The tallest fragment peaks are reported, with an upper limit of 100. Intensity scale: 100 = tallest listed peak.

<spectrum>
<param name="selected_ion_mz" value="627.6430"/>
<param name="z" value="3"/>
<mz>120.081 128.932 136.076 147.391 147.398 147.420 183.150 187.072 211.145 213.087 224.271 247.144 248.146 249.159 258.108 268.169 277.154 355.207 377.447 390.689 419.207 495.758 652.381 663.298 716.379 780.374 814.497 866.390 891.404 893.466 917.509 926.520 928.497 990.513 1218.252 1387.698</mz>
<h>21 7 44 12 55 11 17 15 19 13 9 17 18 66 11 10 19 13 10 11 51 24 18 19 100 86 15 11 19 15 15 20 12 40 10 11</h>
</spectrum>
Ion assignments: Imm-Y = 136.08; int(PL-CO) = 183.15; int(GE) = 187.07; int(PL) = 211.15; int(DP) = 213.09; a_2 = 249.16; int(EAG) = 258.11; b_2 = 277.15; y_3-CH4SO = 355.21; y_6++ = 390.69; y_3 = 419.21; y_8++ = 495.76; b_6 = 663.30; y_6-CH4SO = 716.38; y_6 = 780.37; b_8 = 891.40; y_8 = 990.51
Assignment: LYEAGELDPLTM(+15.99)LPM(+15.99)R
How sure: 90%
Calculated mass: 1879.9060 Da
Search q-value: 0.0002
Order not shown by the fragments: L1-Y2, E3-E6, L7-D8, P9-L10, T11-L13, P14-R16

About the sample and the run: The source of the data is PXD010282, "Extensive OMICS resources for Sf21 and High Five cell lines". The study's record names Spodoptera frugiperda and Trichoplusia ni. Recorded for this sample: strain: High Five; material: cells; extract: tryptic peptides, high pH reversed-phase prefractionated; method: MaxQuant Andromeda peak list, HCD FTMS. Protein digestion was performed with trypsin. Fragment peaks have been charge-reduced to 1+ wherever their charge could be determined.